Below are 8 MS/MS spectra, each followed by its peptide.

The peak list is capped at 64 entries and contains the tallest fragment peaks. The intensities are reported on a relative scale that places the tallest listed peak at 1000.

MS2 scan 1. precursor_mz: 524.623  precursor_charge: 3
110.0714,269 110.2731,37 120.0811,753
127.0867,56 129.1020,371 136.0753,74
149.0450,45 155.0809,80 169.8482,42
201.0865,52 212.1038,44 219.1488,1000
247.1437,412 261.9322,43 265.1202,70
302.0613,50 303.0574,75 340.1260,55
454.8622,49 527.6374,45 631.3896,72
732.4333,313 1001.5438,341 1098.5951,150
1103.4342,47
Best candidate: FVIGGPPGDTGLTGRK, probability 90%
Calculated monoisotopic mass: 1570.8467 Da; Bonds covered: 5 of 15; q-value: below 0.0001; Source protein: Methionine adenosyltransferase (metK, A0A060HM19); Position in protein: 231-246
Peaks accounted for:
Imm-F	120.0811
internal-GP-CO	127.0867
y_1-H2O+	129.1020
internal-GP	155.0809
internal-GGP	212.1038
a_2+	219.1488
b_2+	247.1437
y_6+	631.3896
y_7+	732.4333
y_10+	1001.5438
y_11+	1098.5951

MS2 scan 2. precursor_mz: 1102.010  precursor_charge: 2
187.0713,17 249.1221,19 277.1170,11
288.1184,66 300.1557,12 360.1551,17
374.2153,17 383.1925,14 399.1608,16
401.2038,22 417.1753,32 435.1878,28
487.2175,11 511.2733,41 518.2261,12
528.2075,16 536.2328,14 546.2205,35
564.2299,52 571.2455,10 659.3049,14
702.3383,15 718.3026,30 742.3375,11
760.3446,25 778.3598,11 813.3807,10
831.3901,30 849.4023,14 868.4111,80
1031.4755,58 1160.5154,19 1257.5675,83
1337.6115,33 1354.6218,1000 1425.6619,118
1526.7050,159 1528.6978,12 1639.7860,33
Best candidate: EFTGEITAPPEYPMEHAQR, probability 99%
Calculated monoisotopic mass: 2202.0052 Da; Bonds covered: 12 of 18; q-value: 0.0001; Source protein: Sulfurtransferase (NVIE_000340, A0A060HM05); Position in protein: 198-216
Peaks accounted for:
internal-GE	187.0713
a_2+	249.1221
b_2+	277.1170
internal-TGE	288.1184
internal-GEI	300.1557
b_3-H2O+	360.1551
y_3+	374.2153
internal-TGEI	401.2038
b_4-H2O+	417.1753
b_4+	435.1878
internal-PPEY	487.2175
y_4+	511.2733
a_5+	536.2328
b_5-H2O+	546.2205
b_5+	564.2299
b_6-H2O+	659.3049
b_7-H2O+	760.3446
b_7+	778.3598
b_8-H2O+	831.3901
b_8+	849.4023
y_7+	868.4111
y_8+	1031.4755
y_9+	1160.5154
y_10+	1257.5675
y_11+	1354.6218
y_12+	1425.6619
y_13+	1526.7050
y_14+	1639.7860

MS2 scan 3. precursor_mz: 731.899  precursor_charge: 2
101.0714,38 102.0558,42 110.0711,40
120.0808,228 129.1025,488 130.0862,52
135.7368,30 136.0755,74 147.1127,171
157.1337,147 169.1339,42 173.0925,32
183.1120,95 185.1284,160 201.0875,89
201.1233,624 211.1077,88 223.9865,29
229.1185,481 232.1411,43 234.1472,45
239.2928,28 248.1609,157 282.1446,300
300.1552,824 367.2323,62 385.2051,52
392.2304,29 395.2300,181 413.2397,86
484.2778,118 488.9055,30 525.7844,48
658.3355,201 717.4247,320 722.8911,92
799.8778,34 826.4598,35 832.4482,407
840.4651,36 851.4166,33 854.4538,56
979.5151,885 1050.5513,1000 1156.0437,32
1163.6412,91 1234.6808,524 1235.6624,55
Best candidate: EVALAFDAIRETK, probability 99%
Calculated monoisotopic mass: 1461.7827 Da; Bonds covered: 8 of 12; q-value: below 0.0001; Source protein: Thiamine-binding protein domain-containing protein (NVIE_030150, A0A060HWA1); Position in protein: 21-33
Peaks accounted for:
a_1+	102.0558
Imm-F	120.0808
y_1-H2O+	129.1025
y_1-NH3+	130.0862
y_1+	147.1127
internal-AL-CO	157.1337
internal-AL	185.1284
a_2+	201.1233
b_2-H2O+	211.1077
b_2+	229.1185
y_2+	248.1609
b_3-H2O+	282.1446
b_3+	300.1552
b_4-H2O+	395.2300
b_4+	413.2397
b_5+	484.2778
y_9++	525.7844
y_6+	717.4247
parent-H2O++	722.8911
y_7+	832.4482
y_8+	979.5151
y_9+	1050.5513
y_10+	1163.6412
y_11+	1234.6808

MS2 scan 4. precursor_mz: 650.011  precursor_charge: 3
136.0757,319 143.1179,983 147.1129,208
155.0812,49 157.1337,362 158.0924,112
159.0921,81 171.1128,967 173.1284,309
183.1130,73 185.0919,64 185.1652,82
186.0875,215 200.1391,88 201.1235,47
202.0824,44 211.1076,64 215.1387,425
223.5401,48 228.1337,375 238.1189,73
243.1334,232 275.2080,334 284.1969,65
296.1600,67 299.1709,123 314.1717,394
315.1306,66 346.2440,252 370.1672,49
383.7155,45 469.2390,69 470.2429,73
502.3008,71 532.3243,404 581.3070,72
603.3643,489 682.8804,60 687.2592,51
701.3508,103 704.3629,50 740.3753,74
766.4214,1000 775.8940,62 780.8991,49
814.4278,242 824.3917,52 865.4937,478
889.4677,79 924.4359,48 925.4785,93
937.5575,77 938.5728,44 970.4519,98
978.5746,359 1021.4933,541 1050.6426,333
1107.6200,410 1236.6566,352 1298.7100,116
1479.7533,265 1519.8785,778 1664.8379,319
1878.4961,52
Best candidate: VALNADQEELVYAWAKK, probability 99%
Calculated monoisotopic mass: 1947.0102 Da; Bonds covered: 14 of 16; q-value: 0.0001; Source protein: DNA topoisomerase 1 (topoI, A0A060HQD6); Position in protein: 44-60
Peaks accounted for:
Imm-Y	136.0757
a_2+	143.1179
y_1+	147.1129
internal-NA-CO	158.0924
Imm-W	159.0921
b_2+	171.1128
internal-NA	186.0875
internal-AK	200.1391
internal-EL-CO	215.1387
internal-LN	228.1337
internal-EL	243.1334
y_2+	275.2080
b_3+	284.1969
internal-ALN	299.1709
internal-ADQ	315.1306
y_3+	346.2440
y_6++	383.7155
y_4+	532.3243
y_5+	603.3643
y_12++	740.3753
y_6+	766.4214
y_13++	775.8940
b_8-NH3+	824.3917
y_7+	865.4937
y_15++	889.4677
b_9+	970.4519
y_8+	978.5746
y_9+	1107.6200
y_10+	1236.6566
y_12+	1479.7533
y_14+	1664.8379

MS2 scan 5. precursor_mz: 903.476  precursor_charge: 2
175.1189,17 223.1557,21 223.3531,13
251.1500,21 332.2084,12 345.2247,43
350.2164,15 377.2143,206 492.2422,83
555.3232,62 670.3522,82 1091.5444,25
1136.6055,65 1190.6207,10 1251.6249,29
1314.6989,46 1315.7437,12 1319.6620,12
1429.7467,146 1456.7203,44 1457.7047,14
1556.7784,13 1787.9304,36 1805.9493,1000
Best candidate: IGRIDDVTPIPHDTTR, probability 90%
Calculated monoisotopic mass: 1804.9432 Da; Bonds covered: 5 of 15; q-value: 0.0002; Source protein: Small ribosomal subunit protein uS11 (rps11p, A0A060HQE8); Position in protein: 110-125
Peaks accounted for:
y_1+	175.1189
y_3+	377.2143
y_4+	492.2422
b_5+	555.3232
b_6+	670.3522
y_10+	1136.6055
y_11+	1251.6249
b_12+	1314.6989
b_13+	1429.7467
parent+	1805.9493

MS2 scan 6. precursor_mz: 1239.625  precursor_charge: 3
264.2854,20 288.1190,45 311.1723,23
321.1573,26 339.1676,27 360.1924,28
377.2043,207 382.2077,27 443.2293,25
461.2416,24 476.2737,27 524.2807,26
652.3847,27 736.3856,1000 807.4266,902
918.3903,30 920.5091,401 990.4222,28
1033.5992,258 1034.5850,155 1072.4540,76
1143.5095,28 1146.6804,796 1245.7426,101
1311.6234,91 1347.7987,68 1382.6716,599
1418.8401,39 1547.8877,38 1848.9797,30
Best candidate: AENNNSTKPAAAAAAPASTMTAEEATVIILAPYVTEK, probability 90%
Calculated monoisotopic mass: 3715.8615 Da; Bonds covered: 10 of 36; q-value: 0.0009; Source protein: Large ribosomal subunit protein uL23 (rpl23p, A0A060HMA4); Position in protein: 4-40
Peaks accounted for:
internal-PAAA	311.1723
internal-PYV	360.1924
y_3+	377.2043
internal-PAAAA	382.2077
internal-PYVT	461.2416
y_4+	476.2737
y_6+	736.3856
y_7+	807.4266
y_8+	920.5091
y_9+	1033.5992
y_10+	1146.6804
y_11+	1245.7426
b_14+	1311.6234
b_15+	1382.6716

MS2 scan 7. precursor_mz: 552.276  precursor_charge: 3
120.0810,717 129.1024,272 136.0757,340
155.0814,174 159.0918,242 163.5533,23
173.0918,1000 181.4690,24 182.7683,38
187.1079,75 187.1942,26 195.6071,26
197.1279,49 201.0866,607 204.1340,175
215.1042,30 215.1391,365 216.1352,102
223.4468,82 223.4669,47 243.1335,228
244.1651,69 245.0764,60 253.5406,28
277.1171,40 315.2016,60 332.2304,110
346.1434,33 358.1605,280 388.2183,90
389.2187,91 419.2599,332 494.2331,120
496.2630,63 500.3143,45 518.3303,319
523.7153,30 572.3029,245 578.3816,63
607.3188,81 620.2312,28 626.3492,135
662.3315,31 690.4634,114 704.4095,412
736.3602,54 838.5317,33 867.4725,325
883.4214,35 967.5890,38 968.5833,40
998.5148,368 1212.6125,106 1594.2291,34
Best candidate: AELEDVMYWVSKGK, probability 99%
Calculated monoisotopic mass: 1653.8072 Da; Bonds covered: 9 of 13; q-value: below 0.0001; Source protein: Putative NAD-dependent alcohol dehydrogenase (adh4, A0A060HUC6); Position in protein: 302-315
Peaks accounted for:
y_1-H2O+	129.1024
Imm-Y	136.0757
Imm-W	159.0918
a_2+	173.0918
y_2-NH3+	187.1079
b_2+	201.0866
y_2+	204.1340
internal-DV	215.1042
internal-EL-CO	215.1391
internal-SK	216.1352
internal-EL	243.1335
internal-ED	245.0764
y_3-NH3+	315.2016
y_3+	332.2304
internal-DVM	346.1434
internal-LED	358.1605
y_4+	419.2599
y_5-H2O+	500.3143
y_5+	518.3303
y_11-H2O++	662.3315
y_6+	704.4095
y_7+	867.4725
y_8+	998.5148
y_10+	1212.6125

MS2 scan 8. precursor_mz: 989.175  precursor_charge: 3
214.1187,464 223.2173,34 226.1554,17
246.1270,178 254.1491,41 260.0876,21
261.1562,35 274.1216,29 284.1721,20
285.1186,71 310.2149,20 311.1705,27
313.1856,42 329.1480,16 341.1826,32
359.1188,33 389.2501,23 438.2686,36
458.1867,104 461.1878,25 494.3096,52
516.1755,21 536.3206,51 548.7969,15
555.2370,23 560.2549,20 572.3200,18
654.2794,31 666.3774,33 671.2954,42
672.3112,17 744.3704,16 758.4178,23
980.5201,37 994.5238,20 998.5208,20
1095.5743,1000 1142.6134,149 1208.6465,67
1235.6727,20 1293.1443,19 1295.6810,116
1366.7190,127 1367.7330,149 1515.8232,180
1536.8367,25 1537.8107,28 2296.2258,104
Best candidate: VNVDENPVISNTFGIASIPTMMVFKGGK, probability 90%
Calculated monoisotopic mass: 2964.5089 Da; Bonds covered: 13 of 27; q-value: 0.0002; Source protein: Putative thioredoxin (Modular protein) (NVIE_024000, A0A060HT50); Position in protein: 167-194
Peaks accounted for:
b_2+	214.1187
y_3+	261.1562
internal-PVI	310.2149
internal-NPV	311.1705
b_3+	313.1856
internal-NVD	329.1480
internal-DEN	359.1188
y_4+	389.2501
internal-NVDE	458.1867
internal-PTMM	461.1878
y_5+	536.3206
internal-PTMMV	560.2549
b_6-NH3+	654.2794
b_6+	671.2954
b_9+	980.5201
y_9+	998.5208
y_10+	1095.5743
y_11+	1208.6465
y_12+	1295.6810
y_13+	1366.7190
y_13+ M+1	1367.7330
y_15+	1536.8367

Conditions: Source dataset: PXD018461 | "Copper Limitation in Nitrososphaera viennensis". Species: Nitrososphaera viennensis EN76. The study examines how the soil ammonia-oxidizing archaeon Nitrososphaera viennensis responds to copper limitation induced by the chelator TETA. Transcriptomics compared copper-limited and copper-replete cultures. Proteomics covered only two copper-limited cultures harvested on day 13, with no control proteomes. The protease used was trypsin. Acquisition instrument: Q Exactive Plus. Fragments with a clear isotope pattern were recalculated as singly charged ions.